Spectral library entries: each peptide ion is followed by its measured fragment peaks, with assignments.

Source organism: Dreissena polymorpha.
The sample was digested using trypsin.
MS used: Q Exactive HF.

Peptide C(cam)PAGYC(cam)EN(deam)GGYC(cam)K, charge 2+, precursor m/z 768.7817
    110.071|60
    129.102|64 "y(1)-H2O"
    130.087|10 "y(1)-NH3"
    133.043|58 "a(1)"
    136.075|53 "imm. Y"
    139.085|11
    141.102|15
    147.112|13 "y(1)"
    213.068|12
    226.116|10
    230.097|18 "a(2)"
    258.090|17 "b(2)"
    284.105|14
    307.145|63 "y(2)"
    312.101|35
    329.128|100 "b(3)"
    369.121|18
    386.147|12 "b(4)"
    527.230|15 "y(4)"
    532.189|11
    584.251|82 "y(5)"
    688.759|12 "y(12)^2"
    699.277|53 "y(6)"
    759.784|14 "p-H2O^2"
    828.324|13 "y(7)"
    988.344|36 "y(8)"
    1151.417|15 "y(9)"
    1208.439|34 "y(10)"
    1279.488|18 "y(11)"
Probability correct: 99%

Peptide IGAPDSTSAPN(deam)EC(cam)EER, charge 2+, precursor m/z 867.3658
    138.055|12
    171.113|13 "b(2)"
    213.086|29 "int. PD"
    300.119|23 "int. PDS"
    383.158|7
    541.228|10
    593.233|12 "y(4)"
    722.274|23 "y(5)"
    746.796|10 "y(13)^2"
    835.927|11
    837.299|10 "y(6)"
    916.341|8 "y(7)-H2O"
    933.365|25
    934.358|100 "y(7)"
    1005.390|10 "y(8)"
    1092.427|23 "y(9)"
    1280.489|11 "y(11)"
    1492.598|11 "y(13)"
Probability correct: 99%

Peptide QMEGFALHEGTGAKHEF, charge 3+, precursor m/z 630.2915
    130.086|4
    136.076|12
    147.113|8
    167.082|100
    173.128|11
    175.119|20
    177.103|8
    184.109|25
    187.072|16
    214.101|22
    215.085|23
    231.126|28
    232.111|10 "a(2)"
    239.113|9
    242.095|14 "b(2)-H2O"
    243.079|23 "b(2)-NH3"
    249.097|13
    251.151|15
    267.108|44
    276.133|13 "int. GFA"
    277.117|19 "y(2)-H2O"
    285.120|5
    316.130|4
    322.186|9 "int. ALH"
    372.122|4 "b(3)-NH3"
    387.163|8
    400.690|15
    418.220|15
    429.144|12 "b(4)-NH3"
    432.189|41 "y(3)"
    448.706|12 "b(8)-H2O^2"
    474.219|4
    474.722|9
    513.229|5 "b(9)-H2O^2"
    520.245|5
    534.275|16
    556.758|19 "y(10)^2"
    560.280|4 "y(4)"
    566.283|7
    569.265|4
    575.229|12 "b(5)-H2O"
    613.291|5 "y(11)^2"
    613.385|8
    613.800|5
    645.319|12
    646.266|33 "b(6)-H2O"
    649.326|9
    655.316|12
    663.324|22
    681.334|21
    688.338|4 "y(6)"
    750.864|4 "y(14)^2"
    751.362|8
    759.344|30 "b(7)-H2O"
    800.382|12
    810.383|5
    815.381|4 "y(15)^2"
    828.392|5 "y(8)-H2O"
    842.429|10
    846.409|23 "y(8)"
    897.399|4 "b(8)-NH3"
    957.448|12 "y(9)-H2O"
    975.453|18 "y(9)"
    1112.513|15 "y(10)"
Probability correct: 99%